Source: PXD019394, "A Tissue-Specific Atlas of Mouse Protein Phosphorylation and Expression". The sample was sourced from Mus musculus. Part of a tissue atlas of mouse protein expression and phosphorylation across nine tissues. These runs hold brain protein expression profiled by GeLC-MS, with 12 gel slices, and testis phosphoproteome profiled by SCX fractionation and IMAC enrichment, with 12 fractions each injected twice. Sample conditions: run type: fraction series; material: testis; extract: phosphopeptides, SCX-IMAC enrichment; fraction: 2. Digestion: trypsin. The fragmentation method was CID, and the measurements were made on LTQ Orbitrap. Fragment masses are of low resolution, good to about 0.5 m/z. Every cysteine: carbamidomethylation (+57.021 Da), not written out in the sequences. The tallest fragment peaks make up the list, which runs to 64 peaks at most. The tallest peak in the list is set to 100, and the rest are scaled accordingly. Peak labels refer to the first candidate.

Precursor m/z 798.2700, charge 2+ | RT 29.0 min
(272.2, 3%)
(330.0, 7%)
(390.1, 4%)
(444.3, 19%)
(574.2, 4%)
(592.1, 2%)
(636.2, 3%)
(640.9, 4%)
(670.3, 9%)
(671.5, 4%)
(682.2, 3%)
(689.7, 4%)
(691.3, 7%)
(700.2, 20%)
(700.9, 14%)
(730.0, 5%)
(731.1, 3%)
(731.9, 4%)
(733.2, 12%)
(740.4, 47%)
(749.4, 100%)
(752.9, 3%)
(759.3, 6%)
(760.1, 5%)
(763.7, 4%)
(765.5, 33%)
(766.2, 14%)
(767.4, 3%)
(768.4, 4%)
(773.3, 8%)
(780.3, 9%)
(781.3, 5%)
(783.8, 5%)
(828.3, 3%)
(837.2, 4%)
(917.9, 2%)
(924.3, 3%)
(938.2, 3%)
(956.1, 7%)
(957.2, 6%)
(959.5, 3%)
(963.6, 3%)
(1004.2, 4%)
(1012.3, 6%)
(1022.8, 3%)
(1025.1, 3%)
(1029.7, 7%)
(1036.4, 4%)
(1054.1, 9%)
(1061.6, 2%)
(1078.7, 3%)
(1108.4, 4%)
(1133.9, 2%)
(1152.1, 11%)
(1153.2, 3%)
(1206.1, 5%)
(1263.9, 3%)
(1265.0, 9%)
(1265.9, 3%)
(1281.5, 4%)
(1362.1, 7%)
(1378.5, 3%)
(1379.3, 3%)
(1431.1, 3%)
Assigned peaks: {"y4+": 444.3, "y6+ +PE": 670.3, "y7+ +S[+79.9663]": 837.2, "y8+ +S[+79.9663]": 1004.2, "y12+": 1378.5, "y12++": 689.7, "b4+": 390.1, "b6+ +SD": 592.1, "b7+ +S[+79.9663]": 759.3, "b10+ +S[+79.9663]PE": 1152.1, "y10-H3PO4+": 1108.4, "b6-H2O+": 574.2, "b8-H3PO4+": 828.3, "b10-H3PO4+": 1054.1, "precursor-H3PO4++": 749.4, "y6+ isotope": 671.5, "b10+ isotope": 1153.2}
Best hit: GCGDSDS[+79.9663]S[+79.9663]PEPLSK
Confidence: 0.70
Competing matches: GCGDS[+79.9663]DSS[+79.9663]PEPLSK, probability 0.25
Species: Mus musculus; Observed mass: 1594.525 Da